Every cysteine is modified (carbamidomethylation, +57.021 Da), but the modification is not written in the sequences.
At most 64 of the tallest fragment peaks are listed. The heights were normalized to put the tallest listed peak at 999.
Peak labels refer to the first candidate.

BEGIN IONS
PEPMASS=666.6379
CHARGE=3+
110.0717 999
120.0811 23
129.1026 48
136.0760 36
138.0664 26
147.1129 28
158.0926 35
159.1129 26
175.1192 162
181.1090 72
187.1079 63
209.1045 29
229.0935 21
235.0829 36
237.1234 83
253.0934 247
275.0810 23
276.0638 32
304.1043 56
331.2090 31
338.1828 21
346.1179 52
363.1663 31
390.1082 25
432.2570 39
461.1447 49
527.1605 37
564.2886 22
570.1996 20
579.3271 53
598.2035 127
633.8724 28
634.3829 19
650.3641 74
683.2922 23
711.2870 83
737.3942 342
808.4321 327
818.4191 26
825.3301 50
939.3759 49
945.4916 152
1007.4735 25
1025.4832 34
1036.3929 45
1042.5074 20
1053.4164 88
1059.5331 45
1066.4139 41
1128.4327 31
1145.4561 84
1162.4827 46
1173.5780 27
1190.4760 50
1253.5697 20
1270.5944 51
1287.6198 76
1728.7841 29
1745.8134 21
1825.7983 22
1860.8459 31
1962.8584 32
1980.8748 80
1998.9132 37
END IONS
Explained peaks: imm H at 110.0717 | y7 at 737.3942 | y8 at 808.4321 | b2 at 253.0934 | y1 at 175.1192 | y9 at 945.4916 | b5 at 598.2035 | b9 at 1053.4164 | b6 at 711.2870 | y12 at 1287.6198 | y6 at 650.3641 | int. HA-CO at 181.1090 | y5 at 579.3271 | int. CNA at 346.1179 | y12-NH3 at 1270.5944 | b10 at 1190.4760 | b7 at 825.3301 | b8 at 939.3759 | int. DCNA at 461.1447 | a10 at 1162.4827 | y10 at 1059.5331 | b9-NH3 at 1036.3929 | y4 at 432.2570 | b2-H2O at 235.0829 | y1-NH3 at 158.0926 | int. DC at 276.0638 | y17 at 1860.8459 | y3 at 331.2090 | int. HA at 209.1045 | y16-NH3 at 1728.7841 | y11 at 1173.5780 | int. DCN at 390.1082 | int. CN at 275.0810 | imm F at 120.0811 | a6 at 683.2922 | y16 at 1745.8134 | int. NN at 229.0935 | y10-NH3 at 1042.5074
Proposed sequence: HDCNALNNNHASAFTGVR
Match probability: 99%
PTMs: only the fixed ones | Chemical formula: C81H124N30O28S | Calculated monoisotopic mass: 1996.8922 Da | Mass error: -0.2 ppm | Intensity explained: 79% | Bonds covered: 14 of 17 | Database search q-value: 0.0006 | Precursor neutral mass: 1996.892 Da | Order not fixed by the main ion series: C3-A5, G16-V17

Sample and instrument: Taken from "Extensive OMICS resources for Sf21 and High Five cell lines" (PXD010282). The study covers Spodoptera frugiperda and Trichoplusia ni. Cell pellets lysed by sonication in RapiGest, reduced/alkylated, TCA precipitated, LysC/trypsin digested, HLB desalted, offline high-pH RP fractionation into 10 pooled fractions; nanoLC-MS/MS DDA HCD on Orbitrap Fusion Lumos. The sample: strain: Sf21; material: cells; extract: tryptic peptides, high pH reversed-phase prefractionated; method: MaxQuant Andromeda peak list, HCD FTMS. Enzyme: trypsin. Fragment peaks have been charge-reduced to 1+ wherever their charge could be determined.